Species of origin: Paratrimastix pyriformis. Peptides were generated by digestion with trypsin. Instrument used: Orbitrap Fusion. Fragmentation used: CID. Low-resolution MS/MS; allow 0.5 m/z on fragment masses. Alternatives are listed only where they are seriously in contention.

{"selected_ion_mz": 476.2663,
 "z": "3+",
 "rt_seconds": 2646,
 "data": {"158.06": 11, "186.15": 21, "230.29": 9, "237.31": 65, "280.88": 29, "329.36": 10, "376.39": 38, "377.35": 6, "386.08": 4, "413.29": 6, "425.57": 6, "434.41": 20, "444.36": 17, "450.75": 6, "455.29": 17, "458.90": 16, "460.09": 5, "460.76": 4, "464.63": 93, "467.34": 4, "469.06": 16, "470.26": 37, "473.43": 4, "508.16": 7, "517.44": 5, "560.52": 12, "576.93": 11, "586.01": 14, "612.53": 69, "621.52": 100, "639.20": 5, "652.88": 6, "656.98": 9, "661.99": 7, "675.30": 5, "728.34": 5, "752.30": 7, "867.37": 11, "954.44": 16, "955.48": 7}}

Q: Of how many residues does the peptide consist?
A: 11 residues.

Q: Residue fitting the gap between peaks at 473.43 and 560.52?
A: The gap equals 87.09 and corresponds to serine (S), which has a residue mass of 87.03.

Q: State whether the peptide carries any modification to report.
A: Yes (a TMT 6/10/11-plex tag on K11).

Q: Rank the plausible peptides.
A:
1. NAARPELDSPK(+229.16) [99%]

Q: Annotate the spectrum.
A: 621.52 y9++, 612.53 y9-H2O++, 237.31 y2++, 376.39 y1, 470.26 prec-H2O+++, 280.88 y3++, 186.15 b2, 434.41 b8++, 455.29 y2-H2O, 954.44 b9, 469.06 b9-H2O++, 586.01 y8++, 560.52 y3, 158.06 a2, 576.93 y8-H2O++, 867.37 b8, 656.98 y10++, 508.16 y7++, 955.48 b9 M+1, 752.30 b7, 377.35 y1 M+1, 413.29 b4, 675.30 y4, 639.20 b6, 517.44 b10-H2O++, 473.43 y2